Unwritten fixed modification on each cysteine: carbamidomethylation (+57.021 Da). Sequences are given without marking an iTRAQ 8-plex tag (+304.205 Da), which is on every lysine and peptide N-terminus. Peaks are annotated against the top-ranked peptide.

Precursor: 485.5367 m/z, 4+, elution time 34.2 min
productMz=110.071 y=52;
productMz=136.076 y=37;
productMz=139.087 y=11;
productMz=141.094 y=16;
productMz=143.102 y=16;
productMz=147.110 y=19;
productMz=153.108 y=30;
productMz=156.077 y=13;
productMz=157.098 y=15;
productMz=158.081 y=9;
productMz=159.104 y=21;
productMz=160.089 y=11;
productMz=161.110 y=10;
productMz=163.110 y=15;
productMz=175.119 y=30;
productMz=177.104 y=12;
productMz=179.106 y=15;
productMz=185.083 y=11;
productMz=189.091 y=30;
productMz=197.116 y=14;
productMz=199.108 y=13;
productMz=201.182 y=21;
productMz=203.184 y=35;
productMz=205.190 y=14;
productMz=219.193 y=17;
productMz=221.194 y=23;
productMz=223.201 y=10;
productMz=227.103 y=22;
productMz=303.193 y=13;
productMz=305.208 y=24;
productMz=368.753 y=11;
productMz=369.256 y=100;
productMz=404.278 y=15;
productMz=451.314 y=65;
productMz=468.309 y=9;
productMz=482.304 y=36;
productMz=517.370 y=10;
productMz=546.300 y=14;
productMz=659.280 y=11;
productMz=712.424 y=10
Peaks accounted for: y1 +K (451.314) | y4 +GGF (712.424) | b1++ +K (369.256) | b3++ +PE (482.304) | Imm-Y (136.076)
ID: KPEYTGGFK
Probability: 95%
Mods: only the fixed ones; Precursor mass error: -8.5 ppm; Bonds covered: 4 of 8; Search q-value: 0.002; Measured neutral mass: 1938.118 Da; Stretches of unproven order: P2-E3, Y4-T5, G6-F8

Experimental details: Species sampled: Sus scrofa domesticus. Conditions of this sample: run type: fraction series; strain: Duroc x Landrace x Large White crossbred; material: longissimus dorsi skeletal muscle; multiplexed diets: control (1.31% lysine), lysine deficiency (0.83% lysine), lysine rescue, pooled reference; fraction: 14. Enzyme used for proteolysis: trypsin. Measured on Orbitrap Fusion (HCD).